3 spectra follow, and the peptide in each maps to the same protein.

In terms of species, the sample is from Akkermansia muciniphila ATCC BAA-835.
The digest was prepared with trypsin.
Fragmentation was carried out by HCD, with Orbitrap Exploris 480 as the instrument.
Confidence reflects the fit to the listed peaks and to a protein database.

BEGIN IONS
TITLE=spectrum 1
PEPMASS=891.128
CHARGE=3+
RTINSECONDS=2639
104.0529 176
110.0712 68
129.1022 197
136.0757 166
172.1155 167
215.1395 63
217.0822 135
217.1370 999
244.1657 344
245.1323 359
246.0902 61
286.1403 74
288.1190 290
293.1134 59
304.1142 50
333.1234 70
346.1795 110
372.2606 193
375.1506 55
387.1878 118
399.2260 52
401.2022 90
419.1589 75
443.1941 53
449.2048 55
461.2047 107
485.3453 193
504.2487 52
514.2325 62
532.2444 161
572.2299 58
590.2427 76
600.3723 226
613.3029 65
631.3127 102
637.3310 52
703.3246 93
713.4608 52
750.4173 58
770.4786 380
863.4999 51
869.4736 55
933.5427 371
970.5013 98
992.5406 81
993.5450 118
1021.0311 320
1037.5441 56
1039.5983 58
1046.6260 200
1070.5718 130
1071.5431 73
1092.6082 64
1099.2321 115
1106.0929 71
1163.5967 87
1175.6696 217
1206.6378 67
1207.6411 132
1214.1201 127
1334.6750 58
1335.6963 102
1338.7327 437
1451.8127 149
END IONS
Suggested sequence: MLTDAVTSDASQIYELYGIDIKPK (0.99)
Fragment annotation: 104.05 = immonium M, 129.10 = y1-18, 136.08 = immonium Y, 215.14 = int LT, 217.08 = int TD, 217.14 = a2, 244.17 = y2, 245.13 = b2, 286.14 = int DAV, 288.12 = int TDA, 293.11 = int YE, 304.11 = int TSD, 346.18 = b3, 372.26 = y3, 375.15 = int TSDA, 387.19 = int TDAV, 399.23 = int GIDI, 401.20 = int LTDA, 443.19 = b4-18, 449.20 = int YGID, 461.20 = b4, 485.35 = y4, 504.25 = a5, 514.23 = b5-18, 532.24 = b5, 600.37 = y5, 613.30 = b6-18, 631.31 = b6, 713.46 = y6, 770.48 = y7, 869.47 = y15^2, 933.54 = y8, 970.50 = y17^2, 1021.03 = y18^2, 1046.63 = y9, 1070.57 = y19^2, 1106.09 = y20^2, 1163.60 = y21^2, 1175.67 = y10, 1214.12 = y22^2, 1338.73 = y11, 1451.81 = y12

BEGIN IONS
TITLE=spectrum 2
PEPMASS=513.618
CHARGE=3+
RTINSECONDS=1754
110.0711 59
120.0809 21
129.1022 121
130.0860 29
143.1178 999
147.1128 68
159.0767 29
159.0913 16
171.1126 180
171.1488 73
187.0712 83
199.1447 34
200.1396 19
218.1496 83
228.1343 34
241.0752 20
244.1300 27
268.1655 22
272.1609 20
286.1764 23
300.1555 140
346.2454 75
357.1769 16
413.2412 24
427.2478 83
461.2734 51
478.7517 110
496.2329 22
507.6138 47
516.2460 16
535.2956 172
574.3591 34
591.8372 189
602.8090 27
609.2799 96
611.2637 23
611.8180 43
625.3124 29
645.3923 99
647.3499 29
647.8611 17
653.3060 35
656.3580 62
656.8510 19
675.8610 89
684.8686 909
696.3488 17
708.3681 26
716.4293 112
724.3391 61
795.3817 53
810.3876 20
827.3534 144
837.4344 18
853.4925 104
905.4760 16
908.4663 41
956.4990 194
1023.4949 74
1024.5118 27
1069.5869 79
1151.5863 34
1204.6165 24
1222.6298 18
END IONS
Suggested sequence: GIGEILCHAAIDKAK (0.99)
Fragment annotation: 110.07 = immonium H, 129.10 = y1-18, 130.09 = y1-17, 143.12 = a2, 147.11 = y1, 159.08 = int GE-28, 171.11 = b2, 187.07 = int GE, 200.14 = a3, 218.15 = y2, 228.13 = b3, 241.08 = int CH, 244.13 = int DK, 300.16 = int IGE, 346.25 = y3, 357.18 = b4, 413.24 = int IGEI, 427.25 = y8^2, 461.27 = y4, 478.75 = y9^2, 507.61 = precursor-18^3, 535.30 = y10^2, 574.36 = y5, 591.84 = y11^2, 645.39 = y6, 647.35 = y12-18^2, 656.36 = y12^2, 675.86 = y13-18^2, 684.87 = y13^2, 716.43 = y7, 853.49 = y8, 956.50 = y9, 1069.59 = y10

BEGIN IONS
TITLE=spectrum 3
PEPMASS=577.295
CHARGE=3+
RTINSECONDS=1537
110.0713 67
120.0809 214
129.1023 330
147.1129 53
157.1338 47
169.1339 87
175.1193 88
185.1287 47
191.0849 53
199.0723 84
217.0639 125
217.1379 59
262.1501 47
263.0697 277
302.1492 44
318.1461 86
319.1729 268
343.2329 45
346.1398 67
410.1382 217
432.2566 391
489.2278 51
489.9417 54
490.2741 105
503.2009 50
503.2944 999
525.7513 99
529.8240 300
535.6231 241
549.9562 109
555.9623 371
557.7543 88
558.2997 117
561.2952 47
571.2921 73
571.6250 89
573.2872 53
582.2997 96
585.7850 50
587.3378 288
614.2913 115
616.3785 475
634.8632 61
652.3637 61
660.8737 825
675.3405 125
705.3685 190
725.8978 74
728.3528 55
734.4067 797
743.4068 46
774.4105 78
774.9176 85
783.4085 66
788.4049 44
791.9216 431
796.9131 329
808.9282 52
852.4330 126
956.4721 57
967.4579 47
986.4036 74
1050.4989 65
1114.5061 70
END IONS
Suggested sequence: M[+15.9949]DFFDRTGKIAIGSR (0.99)
Fragment annotation: 120.08 = immonium F, 157.13 = int IA-28, 175.12 = y1, 185.13 = int IA, 199.07 = b2-64, 262.15 = y2, 263.07 = b2, 302.15 = y3-17, 319.17 = y3, 346.14 = b3-64, 410.14 = b3, 432.26 = y4, 489.94 = y13^3, 503.29 = y5, 529.82 = y10^2, 555.96 = precursor-64^3, 557.75 = b9^2, 571.29 = precursor-18^3, 571.63 = precursor-17^3, 587.34 = y11^2, 614.29 = b10^2, 616.38 = y6, 652.36 = y12-17^2, 660.87 = y12^2, 725.90 = y13-17^2, 734.41 = y13^2, 783.41 = y14-17^2, 791.92 = y14^2, 986.40 = b8, 1050.50 = b9-64, 1114.51 = b9

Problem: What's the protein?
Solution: Transcriptional regulator, MarR family with acetyltransferase activity (Amuc_0834, B2UQD2).

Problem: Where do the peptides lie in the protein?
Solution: MDFFDRTGKIAIGSR (1-15), MLTDAVTSDASQIYELYGIDIKPK (18-41), GIGEILCHAAIDKAK (254-268).

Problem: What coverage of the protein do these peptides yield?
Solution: In residues: 54 of 318, or 17%.